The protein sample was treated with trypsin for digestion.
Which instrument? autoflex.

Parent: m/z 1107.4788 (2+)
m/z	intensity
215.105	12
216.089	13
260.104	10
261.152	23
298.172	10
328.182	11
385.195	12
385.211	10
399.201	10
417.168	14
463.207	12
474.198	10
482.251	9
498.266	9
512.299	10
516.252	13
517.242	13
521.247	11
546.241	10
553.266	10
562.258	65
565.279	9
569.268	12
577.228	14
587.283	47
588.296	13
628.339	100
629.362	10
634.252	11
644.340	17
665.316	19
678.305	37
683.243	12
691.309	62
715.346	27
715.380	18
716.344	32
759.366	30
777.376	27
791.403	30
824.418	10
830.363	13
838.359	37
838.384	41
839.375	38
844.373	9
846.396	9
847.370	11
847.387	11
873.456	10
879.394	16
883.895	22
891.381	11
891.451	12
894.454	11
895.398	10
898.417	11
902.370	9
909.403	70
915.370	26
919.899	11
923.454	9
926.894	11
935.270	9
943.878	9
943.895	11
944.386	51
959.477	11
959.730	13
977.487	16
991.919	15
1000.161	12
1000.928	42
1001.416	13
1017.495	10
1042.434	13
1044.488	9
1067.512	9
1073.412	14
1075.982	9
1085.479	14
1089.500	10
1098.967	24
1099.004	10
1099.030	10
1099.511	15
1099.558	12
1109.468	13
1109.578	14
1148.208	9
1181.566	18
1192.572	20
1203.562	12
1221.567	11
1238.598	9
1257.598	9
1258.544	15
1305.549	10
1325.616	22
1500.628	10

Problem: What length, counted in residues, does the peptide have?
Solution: The peptide has 19 residues.

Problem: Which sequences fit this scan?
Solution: DVLGMAQDEM[Oxidation]AQAFEDWNK
Match probability: 99%

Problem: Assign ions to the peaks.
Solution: 215.105 b2 | 261.152 y2 | 328.182 b3 | 385.211 b4 | 516.252 b5 | 546.241 y9-NH3++ | 562.258 y4 | 569.268 b6-H2O | 587.283 b6 | 691.309 y5 | 715.346 b7 | 830.363 b8 | 838.384 y6 | 909.403 y7 | 915.370 y15++ | 943.895 y16++ | 991.919 y17-NH3++ | 1098.967 parent-NH3++ | 1305.549 b12
Likely also present: DLYANTVLSGGTTMYPGIADR, 2+, precursor 1108.03. Ions: 628.339 y6 | 777.376 b7 | 791.403 y7 | 1181.566 y11 | 1325.616 y13